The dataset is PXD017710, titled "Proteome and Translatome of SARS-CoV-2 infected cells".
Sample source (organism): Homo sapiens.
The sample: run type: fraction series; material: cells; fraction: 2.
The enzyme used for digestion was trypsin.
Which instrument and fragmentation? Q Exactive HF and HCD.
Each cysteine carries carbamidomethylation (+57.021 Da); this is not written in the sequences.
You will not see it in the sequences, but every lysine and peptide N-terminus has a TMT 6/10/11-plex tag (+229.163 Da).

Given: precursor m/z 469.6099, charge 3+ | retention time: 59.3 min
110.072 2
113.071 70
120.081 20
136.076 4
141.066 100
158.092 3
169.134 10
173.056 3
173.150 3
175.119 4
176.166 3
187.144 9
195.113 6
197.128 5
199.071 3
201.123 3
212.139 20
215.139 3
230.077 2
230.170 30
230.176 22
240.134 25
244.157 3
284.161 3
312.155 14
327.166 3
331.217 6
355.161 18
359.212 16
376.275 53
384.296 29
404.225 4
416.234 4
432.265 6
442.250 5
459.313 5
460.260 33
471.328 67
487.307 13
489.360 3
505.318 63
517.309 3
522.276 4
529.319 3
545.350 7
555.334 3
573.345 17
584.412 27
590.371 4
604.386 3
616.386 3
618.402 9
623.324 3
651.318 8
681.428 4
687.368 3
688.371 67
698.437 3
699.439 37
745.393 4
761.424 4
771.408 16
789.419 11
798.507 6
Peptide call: ETLDTLEK (0.99)
Calculated monoisotopic mass: 1405.8070 Da
Share of listed intensity explained: 38%
Backbone bonds with an ion: 7 of 7
From protein: Nardilysin (NRDC, O43847)
Residues: 387-394
Organism: Homo sapiens
Identified fragments: {"230.170": "whole tag", "244.157": "y2-H2O 2+", "331.217": "a1", "359.212": "b1", "376.275": "y1", "432.265": "a2", "442.250": "b2-H2O", "460.260": "b2", "487.307": "y2-H2O", "505.318": "y2", "545.350": "a3", "555.334": "b3-H2O", "573.345": "b3", "618.402": "y3", "688.371": "b4", "761.424": "a5", "771.408": "b5-H2O", "789.419": "b5"}